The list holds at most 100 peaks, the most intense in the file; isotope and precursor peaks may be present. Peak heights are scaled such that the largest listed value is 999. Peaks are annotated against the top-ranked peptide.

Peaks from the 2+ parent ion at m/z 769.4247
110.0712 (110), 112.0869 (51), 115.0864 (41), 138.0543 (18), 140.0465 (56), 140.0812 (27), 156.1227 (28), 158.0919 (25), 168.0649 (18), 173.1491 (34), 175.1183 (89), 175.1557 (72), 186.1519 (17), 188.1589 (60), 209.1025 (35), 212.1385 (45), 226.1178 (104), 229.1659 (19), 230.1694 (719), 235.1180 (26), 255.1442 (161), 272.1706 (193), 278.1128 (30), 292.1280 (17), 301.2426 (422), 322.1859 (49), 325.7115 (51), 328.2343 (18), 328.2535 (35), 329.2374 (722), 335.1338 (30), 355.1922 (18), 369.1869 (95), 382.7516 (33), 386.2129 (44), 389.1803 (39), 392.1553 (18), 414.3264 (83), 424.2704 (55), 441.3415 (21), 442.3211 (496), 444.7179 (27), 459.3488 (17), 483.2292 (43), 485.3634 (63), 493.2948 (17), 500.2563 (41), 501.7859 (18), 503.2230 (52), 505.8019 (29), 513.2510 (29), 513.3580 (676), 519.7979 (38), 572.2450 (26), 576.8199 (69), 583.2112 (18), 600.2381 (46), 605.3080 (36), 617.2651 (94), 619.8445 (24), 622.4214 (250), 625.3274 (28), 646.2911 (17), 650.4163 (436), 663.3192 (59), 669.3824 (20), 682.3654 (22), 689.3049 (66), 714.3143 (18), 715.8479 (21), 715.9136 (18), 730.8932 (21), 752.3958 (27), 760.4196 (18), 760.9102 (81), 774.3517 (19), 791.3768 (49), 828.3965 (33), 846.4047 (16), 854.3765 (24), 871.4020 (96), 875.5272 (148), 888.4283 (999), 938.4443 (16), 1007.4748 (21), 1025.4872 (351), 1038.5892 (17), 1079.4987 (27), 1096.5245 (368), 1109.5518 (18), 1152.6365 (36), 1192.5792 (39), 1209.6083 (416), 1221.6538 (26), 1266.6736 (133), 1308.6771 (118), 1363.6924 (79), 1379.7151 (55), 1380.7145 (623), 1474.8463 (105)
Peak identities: 175.1183 is y1; 272.1706 is y2; 386.2129 is y3; 500.2563 is y4; 663.3192 is y5; 791.3768 is y6; 888.4283 is y7; 444.7179 is y7++; 1025.4872 is y8; 513.2510 is y8++; 1096.5245 is y9; 1209.6083 is y10; 605.3080 is y10++; 329.2374 is b1; 442.3211 is b2; 513.3580 is b3; 650.4163 is b4; 875.5272 is b6; 1038.5892 is b7; 519.7979 is b7++; 1152.6365 is b8; 576.8199 is b8++; 1266.6736 is b9; 682.3654 is b10++; 158.0919 is y1-NH3; 255.1442 is y2-NH3; 369.1869 is y3-NH3; 483.2292 is y4-NH3; 646.2911 is y5-NH3; 774.3517 is y6-NH3; 871.4020 is y7-NH3; 1079.4987 is y9-NH3; 1192.5792 is y10-NH3; 625.3274 is b9-NH3++; 301.2426 is a1; 414.3264 is a2; 485.3634 is a3; 622.4214 is a4; 760.4196 is precursor-H2O++; 760.9102 is precursor-NH3++; 209.1025 is internal-AH; 226.1178 is internal-PQ; 235.1180 is internal-HP; 278.1128 is internal-YN; 292.1280 is internal-QY; 322.1859 is internal-IAH; 389.1803 is internal-PQY; 392.1553 is internal-YNN; 503.2230 is internal-PQYN; 617.2651 is internal-PQYNN; 714.3143 is internal-PQYNNP; 110.0712 is imm H; 112.0869 is imm R-NH3; 230.1694 is cleaved tag
Candidate: [+229.1629]-VIAHPQYNNPR
Probability correct: 99%
Other candidates: none
Modifications: a TMT 6/10/11-plex tag on the N-terminus
Molecular formula: C66[13C]4H109N20[15N]O18
Monoisotopic mass: 1536.8364 Da
Mass error: -1.0 ppm
Order not fixed by the main ion series: none

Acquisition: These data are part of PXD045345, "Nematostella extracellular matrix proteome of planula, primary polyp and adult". Taxonomy: Nematostella vectensis. Protease: trypsin. Instrument: Q Exactive.